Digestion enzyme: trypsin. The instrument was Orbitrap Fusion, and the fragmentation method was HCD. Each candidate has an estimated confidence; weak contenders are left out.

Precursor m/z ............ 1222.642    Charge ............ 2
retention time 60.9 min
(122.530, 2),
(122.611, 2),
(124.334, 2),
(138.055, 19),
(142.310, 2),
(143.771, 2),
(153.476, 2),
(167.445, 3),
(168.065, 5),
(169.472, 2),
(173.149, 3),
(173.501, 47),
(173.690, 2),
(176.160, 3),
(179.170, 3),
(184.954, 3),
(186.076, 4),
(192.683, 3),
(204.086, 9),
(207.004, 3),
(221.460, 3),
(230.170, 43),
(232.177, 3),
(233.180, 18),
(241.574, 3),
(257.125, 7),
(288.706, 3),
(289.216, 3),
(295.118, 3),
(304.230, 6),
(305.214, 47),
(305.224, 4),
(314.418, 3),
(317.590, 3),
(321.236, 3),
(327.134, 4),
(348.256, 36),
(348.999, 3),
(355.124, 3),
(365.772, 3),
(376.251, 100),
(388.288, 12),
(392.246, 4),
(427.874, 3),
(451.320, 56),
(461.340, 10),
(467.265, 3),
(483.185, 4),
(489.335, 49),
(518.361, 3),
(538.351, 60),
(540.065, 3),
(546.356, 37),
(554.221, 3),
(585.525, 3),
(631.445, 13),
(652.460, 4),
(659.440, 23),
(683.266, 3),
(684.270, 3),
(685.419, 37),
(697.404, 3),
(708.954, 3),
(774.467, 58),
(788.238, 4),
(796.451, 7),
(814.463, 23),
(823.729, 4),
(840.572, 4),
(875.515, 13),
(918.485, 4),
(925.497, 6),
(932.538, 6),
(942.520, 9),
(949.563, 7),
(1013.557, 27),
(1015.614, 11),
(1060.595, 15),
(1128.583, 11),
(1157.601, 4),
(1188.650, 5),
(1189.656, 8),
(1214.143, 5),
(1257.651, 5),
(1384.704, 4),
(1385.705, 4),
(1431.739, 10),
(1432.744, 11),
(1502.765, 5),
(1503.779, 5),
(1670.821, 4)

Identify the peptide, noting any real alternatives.
[TMTpro]-ALGLDTGQQQDAQEFSK[TMTpro] - fairly confident, 90%

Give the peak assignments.
257.125 (QQ internal), 305.214 (cleaved tag), 348.256 (a1), 376.251 (b1), 451.320 (y1), 461.340 (a2), 489.335 (b2), 518.361 (a3), 538.351 (y2), 546.356 (b3), 631.445 (a4), 659.440 (b4), 685.419 (y3), 774.467 (b5), 796.451 (y4-H2O), 814.463 (y4), 875.515 (b6), 925.497 (y5-NH3), 932.538 (b7), 942.520 (y5), 1013.557 (y6), 1060.595 (b8), 1128.583 (y7), 1188.650 (b9), 1214.143 (prec-NH3++), 1384.704 (y9), 1385.705 (y9 isotope), 1431.739 (b11), 1432.744 (b11 isotope), 1502.765 (b12), 1503.779 (b12 isotope), 1670.821 (y12)

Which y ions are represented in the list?
y1, y2, y3, y4, y5, y6, y7, y9 and y12.

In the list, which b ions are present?
b1, b2, b3, b4, b5, b6, b7, b8, b9, b11 and b12.

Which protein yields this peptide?
Ubiquitin carboxyl-terminal hydrolase 48 (Usp48, A0A0G2JUQ8), residues 199 to 215.

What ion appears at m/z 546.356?
The peak at m/z 546.356 is the ion b3, which here means the first 3 residues (ALG), charge 1+.